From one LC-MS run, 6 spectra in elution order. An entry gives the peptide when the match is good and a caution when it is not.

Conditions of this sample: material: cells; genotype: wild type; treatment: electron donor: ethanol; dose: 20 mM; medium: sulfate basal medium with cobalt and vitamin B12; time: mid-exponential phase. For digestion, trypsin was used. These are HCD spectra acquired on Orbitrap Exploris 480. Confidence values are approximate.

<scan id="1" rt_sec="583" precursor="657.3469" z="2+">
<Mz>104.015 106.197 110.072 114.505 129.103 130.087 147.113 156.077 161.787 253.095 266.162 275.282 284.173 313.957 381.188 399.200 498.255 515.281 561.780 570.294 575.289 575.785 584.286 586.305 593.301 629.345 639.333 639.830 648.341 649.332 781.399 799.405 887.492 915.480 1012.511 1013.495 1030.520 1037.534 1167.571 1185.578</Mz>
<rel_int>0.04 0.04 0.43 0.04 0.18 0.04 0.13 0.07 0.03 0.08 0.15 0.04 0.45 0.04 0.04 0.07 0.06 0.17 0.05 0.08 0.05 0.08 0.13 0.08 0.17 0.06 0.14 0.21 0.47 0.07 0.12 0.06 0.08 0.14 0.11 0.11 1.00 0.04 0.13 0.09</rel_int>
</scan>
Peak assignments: 147.11 is y(1) | 284.17 is y(2) | 399.20 is y(3) | 915.48 is b(7) | 1030.52 is b(8) | 1167.57 is b(9) | 584.29 is b(9)(2+) | 129.10 is y(1)-18 | 130.09 is y(1)-17 | 266.16 is y(2)-18 | 381.19 is y(3)-18 | 799.41 is b(6)-17 | 1012.51 is b(8)-18 | 1013.50 is b(8)-17 | 575.29 is b(9)-18(2+) | 575.79 is b(9)-17(2+) | 887.49 is a(7) | 648.34 is p-18(2+) | 253.10 is DH internal | 110.07 is immonium H
Sequences that fit:
1. QM(ox)VRWVVDHK (confidence 65%)
Observed mass: 1312.679 Da

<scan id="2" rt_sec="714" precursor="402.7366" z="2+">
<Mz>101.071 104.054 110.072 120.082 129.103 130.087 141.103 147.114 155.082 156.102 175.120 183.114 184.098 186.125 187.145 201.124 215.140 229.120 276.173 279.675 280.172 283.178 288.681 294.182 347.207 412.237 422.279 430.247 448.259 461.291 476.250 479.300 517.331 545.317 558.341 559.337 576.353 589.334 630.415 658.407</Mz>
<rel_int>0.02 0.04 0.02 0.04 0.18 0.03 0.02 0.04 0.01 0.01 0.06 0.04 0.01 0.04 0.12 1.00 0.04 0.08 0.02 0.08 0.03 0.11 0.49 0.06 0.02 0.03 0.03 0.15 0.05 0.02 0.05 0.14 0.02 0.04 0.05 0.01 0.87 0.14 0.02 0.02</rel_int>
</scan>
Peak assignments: 147.11 is y(1) | 294.18 is y(2) | 422.28 is y(3) | 479.30 is y(4) | 576.35 is y(5) | 288.68 is y(5)(2+) | 229.12 is b(2) | 129.10 is y(1)-18 | 130.09 is y(1)-17 | 276.17 is y(2)-18 | 461.29 is y(4)-18 | 201.12 is a(2) | 155.08 is PG internal | 186.13 is GK internal | 283.18 is PGK internal | 430.25 is PGKF internal | 120.08 is immonium F
Sequences that fit:
1. DLPGKFK (confidence 95%)
Share of listed intensity explained: 78%; Cleavages seen: 5 of 6; From protein: Sulfite reductase, assimilatory-type (C3Y92_10065, A0A4V0YQU8); Location: 121-127; Observed mass: 803.459 Da

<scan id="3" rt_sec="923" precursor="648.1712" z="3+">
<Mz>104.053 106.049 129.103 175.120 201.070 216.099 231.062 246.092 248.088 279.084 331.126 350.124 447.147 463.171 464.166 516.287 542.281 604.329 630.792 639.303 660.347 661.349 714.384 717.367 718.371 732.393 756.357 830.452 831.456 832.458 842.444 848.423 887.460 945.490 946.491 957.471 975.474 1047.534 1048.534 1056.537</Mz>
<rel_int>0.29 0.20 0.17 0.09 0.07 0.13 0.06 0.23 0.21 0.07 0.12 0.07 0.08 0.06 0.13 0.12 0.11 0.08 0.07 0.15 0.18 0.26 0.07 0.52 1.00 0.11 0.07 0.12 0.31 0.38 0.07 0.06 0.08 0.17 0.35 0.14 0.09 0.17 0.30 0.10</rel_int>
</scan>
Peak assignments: nothing assigned
Sequences that fit: unidentified
Observed mass: 1941.492 Da

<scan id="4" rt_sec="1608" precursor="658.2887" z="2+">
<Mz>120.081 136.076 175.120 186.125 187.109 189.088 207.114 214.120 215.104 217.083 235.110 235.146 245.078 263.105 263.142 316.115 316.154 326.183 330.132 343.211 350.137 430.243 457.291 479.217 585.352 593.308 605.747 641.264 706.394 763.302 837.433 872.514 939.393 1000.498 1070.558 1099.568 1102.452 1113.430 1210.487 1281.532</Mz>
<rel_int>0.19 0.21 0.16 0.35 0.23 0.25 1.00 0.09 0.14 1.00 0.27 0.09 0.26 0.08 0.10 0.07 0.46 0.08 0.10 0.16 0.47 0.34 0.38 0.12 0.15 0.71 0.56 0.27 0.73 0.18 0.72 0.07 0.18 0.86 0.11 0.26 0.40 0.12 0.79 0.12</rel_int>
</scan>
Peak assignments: nothing assigned
Sequences that fit: no reliable match
Observed mass: 1314.563 Da
Several fragments fit a peptide of similar m/z: SEVYMLYSPAR [z=2] - 175.12 is y(1) | 217.08 is b(2) | 343.21 is y(3) | 430.24 is y(4) | 479.22 is b(4) | 593.31 is y(5) | 837.43 is y(7) | 1000.50 is y(8)

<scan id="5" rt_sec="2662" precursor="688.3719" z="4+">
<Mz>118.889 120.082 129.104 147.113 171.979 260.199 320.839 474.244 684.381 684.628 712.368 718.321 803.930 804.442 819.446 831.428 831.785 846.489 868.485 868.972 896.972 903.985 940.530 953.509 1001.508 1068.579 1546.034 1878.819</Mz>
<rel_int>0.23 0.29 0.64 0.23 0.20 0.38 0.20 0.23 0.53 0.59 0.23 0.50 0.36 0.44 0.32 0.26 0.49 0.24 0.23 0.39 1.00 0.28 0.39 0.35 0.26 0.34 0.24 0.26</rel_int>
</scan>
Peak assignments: 474.24 is y(4) | 718.32 is y(6) | 1001.51 is y(9) | 712.37 is b(6) | 903.99 is b(16)(2+) | 896.97 is y(16)-18(2+) | 120.08 is immonium F
Sequences that fit:
1. HFSQVLPMVRDLVNLGLLEDQNGR (confidence 55%)
Observed mass: 2749.458 Da

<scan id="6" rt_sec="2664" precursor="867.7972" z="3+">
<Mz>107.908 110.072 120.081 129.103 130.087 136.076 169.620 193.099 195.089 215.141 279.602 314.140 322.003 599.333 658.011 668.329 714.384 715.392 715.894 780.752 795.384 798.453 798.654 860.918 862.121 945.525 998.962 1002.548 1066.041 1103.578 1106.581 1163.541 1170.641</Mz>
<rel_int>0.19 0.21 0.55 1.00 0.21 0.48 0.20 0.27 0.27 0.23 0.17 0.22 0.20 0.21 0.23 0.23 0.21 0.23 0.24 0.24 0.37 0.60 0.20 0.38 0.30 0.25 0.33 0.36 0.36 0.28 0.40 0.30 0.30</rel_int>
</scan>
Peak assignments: 798.45 is y(7) | 945.53 is y(8) | 1002.55 is y(9) | 1103.58 is y(10) | 714.38 is b(7) | 862.12 is p-17(3+) | 120.08 is immonium F
Sequences that fit:
1. MLVEAGLPVTSVSDVTGFPEILNGR (confidence 60%)
Observed mass: 2600.370 Da